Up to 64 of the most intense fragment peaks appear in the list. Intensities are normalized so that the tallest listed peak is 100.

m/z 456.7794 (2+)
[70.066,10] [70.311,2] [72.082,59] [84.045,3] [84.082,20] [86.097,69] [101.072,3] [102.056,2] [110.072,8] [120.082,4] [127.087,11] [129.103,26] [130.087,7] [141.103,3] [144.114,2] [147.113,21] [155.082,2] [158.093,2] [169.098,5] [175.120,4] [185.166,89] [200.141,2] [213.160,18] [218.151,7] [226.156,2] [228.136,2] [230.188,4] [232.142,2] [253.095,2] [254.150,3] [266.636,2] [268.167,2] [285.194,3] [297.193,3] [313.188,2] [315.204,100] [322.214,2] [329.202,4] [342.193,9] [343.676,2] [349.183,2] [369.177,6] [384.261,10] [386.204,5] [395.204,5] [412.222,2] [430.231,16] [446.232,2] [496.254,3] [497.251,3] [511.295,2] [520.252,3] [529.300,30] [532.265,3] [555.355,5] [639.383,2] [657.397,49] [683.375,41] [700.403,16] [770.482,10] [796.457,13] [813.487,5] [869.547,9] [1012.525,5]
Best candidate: VIK(carb)VDPAK
Confidence in the match: good, 90%
Elemental formula: C41H73N11O12 | Error: +0.3 ppm | Matched intensity: 77% | Bonds covered: 7 of 7 | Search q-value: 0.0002 | Measured neutral mass: 911.544 Da
Fragment matches:
  70.066 imm. P
  72.082 imm. V
  84.082 imm. K-NH3
  86.097 imm. L/I
  129.103 y1-H2O
  130.087 y1-NH3
  141.103 internal-PA-CO
  147.113 y1
  169.098 internal-PA
  185.166 a2
  200.141 y2-H2O
  213.160 b2
  218.151 y2
  285.194 internal-IK(carb)
  297.193 y3-H2O
  315.204 y3
  342.193 y6-NH3++
  384.261 b3
  386.204 internal-K(carb)VD
  412.222 y4-H2O
  430.231 y4
  511.295 y5-H2O
  529.300 y5
  683.375 y6-NH3
  700.403 y6
  796.457 y7-NH3
  813.487 y7

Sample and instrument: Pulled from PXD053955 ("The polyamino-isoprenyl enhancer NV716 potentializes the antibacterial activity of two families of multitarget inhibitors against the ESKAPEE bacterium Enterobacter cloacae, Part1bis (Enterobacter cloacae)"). Sample from Enterobacter cloacae. The sample: strain: ATCC 23355; material: cell lysate; extract: streptavidin enrichment of click-labelled proteins. Digestion was done with trypsin. The instrument used was Q Exactive Plus. Charge deconvolution was applied to those fragments whose charge was readable.